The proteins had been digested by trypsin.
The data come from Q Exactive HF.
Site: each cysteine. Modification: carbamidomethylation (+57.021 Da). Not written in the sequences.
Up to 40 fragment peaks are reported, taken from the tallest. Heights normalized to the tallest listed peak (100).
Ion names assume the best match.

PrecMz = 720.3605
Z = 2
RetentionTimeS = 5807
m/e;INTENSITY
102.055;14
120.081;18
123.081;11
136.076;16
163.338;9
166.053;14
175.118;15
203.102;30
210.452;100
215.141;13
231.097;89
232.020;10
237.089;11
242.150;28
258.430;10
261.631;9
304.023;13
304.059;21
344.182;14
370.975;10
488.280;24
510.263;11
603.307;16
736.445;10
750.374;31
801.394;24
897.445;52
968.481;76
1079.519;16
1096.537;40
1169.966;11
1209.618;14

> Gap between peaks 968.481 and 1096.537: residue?
Observed 128.056, residue mass 128.059, matched to glutamine (Q).

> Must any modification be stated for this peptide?
No modifications to list.

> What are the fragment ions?
b2+ 231.097
y8+ 968.481
y7+ 897.445
y9+ 1096.537
y6+ 750.374
a2+ 203.102
internal IQ 242.150
y4+ 488.280
imm F 120.081
y5+ 603.307
y9-NH3+ 1079.519
y1+ 175.118
imm E 102.055
b3+ 344.182
y10+ 1209.618

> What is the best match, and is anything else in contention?
TEIQAFFDALER
Conf.: very high, 99%

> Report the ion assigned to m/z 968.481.
m/z 968.481 is labelled y8+, which refers to the last 8 residues (AFFDALER), charge 1+.

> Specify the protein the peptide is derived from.
UBA/TS-N domain-containing protein (TGME49_311690, S8GCG0), residues 335 to 346.

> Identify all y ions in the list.
y1, y4, y5, y6, y7, y8, y9 and y10.